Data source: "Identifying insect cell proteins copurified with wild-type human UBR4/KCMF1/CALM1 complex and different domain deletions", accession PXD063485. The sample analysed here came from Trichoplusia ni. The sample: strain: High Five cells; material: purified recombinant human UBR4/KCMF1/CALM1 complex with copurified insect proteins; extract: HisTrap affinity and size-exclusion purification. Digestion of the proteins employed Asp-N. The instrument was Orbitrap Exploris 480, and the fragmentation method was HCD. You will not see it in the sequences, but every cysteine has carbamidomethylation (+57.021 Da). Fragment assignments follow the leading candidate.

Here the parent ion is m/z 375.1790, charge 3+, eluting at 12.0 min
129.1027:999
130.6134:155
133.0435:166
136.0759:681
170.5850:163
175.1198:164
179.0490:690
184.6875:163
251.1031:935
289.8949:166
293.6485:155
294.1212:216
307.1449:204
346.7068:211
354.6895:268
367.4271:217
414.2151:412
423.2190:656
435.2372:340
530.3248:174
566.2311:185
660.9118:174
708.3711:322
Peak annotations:
179.0490: y(1) +C
307.1449: y(2) +K
435.2372: y(3) +K
708.3711: y(6) +SSV
354.6895: y(6)(2+)
423.2190: y(7)(2+) +H
414.2151: y(7)-H2O(2+)
251.1031: a(2)
133.0435: immonium C(cam)
136.0759: immonium Y
Ranking:
1. DYHSSVKKC - 99%
Mods: only the fixed ones
Elemental formula: C47H74N14O16S
Share of listed intensity explained: 60%
Organism: Trichoplusia ni
Observed mass: 1122.515 Da
Residues the ladder does not order: D1-Y2, S4-V6